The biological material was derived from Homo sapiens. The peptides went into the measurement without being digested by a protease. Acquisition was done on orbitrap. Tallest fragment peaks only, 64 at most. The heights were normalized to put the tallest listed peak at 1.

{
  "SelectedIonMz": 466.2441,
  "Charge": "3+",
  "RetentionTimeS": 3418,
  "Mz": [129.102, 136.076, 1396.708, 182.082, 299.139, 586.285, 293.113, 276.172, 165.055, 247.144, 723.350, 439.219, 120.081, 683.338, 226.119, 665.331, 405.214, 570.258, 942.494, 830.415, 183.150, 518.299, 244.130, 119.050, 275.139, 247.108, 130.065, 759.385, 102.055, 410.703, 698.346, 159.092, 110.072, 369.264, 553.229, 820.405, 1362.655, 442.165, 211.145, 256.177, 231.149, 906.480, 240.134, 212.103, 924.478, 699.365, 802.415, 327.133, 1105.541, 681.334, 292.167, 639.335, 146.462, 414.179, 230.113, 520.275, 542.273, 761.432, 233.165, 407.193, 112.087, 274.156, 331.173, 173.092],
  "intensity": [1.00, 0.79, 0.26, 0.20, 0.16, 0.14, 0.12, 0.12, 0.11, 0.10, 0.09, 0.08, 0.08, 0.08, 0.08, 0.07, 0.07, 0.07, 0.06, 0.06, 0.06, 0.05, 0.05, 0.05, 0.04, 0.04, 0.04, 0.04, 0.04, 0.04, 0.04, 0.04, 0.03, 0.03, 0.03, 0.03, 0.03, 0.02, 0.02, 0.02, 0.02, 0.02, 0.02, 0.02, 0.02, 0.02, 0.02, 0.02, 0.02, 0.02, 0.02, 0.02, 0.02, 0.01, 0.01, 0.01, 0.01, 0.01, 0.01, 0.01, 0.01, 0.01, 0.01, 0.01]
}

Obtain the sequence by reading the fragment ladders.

Precursor at m/z 466.2441 and 3+, hence neutral mass 1395.710 Da.

From a start of water plus a proton (19.018), the y ions read from the C-terminal end:
y1 182.082: +163.064 = Y
y3 439.219: +257.137 = a gap that fits E + K, or R + T (order open)
y4 586.285: +147.066 = F
y5 699.365: +113.080 = L/I
y7 942.494: +243.129 = a gap that fits D + K, or R + S (order open)
y8 1105.541: +163.047 = Y
From: last y ion; to: whole peptide (MH+); difference: 291.18 = a gap that fits K + Y (order open)

The b ions, taken from the N-terminus, build up from a proton (1.007):
b2 292.167: +291.160 = a gap that fits K + Y (order open)
b4 570.258: +278.091 = a gap that fits D + Y, or F + M, or M + M(+15.99) (order open)
b5 698.346: +128.088 = K

b 570.258 plus y 942.494 differs from the neutral mass plus two protons by 115.03 = D

What the steps support is [gap 291.160]YDKLF[gap 257.137]Y; they leave the rest open. L = Leu or Ile.

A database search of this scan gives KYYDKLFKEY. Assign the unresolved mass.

KY weighs 291.158, for the gap of 291.160.
KE weighs 257.138, for the gap of 257.137.
Peptide mass: 1395.707 Da (calculated).

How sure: almost certain
Fragment matches: 136.076 imm Y; 1396.708 precursor; 182.082 y1; 586.285 y4; 293.113 y2-H2O; 439.219 y3; 120.081 imm F; 405.214 internal-FKE; 570.258 b4; 942.494 y7; 518.299 internal-LFKE; 275.139 b2-NH3; 102.055 imm E; 698.346 b5; 553.229 b4-NH3; 924.478 y7-H2O; 699.365 y5; 1105.541 y8; 681.334 b5-NH3; 292.167 b2; 520.275 internal-YDKL; 407.193 internal-YDK; 274.156 b2-H2O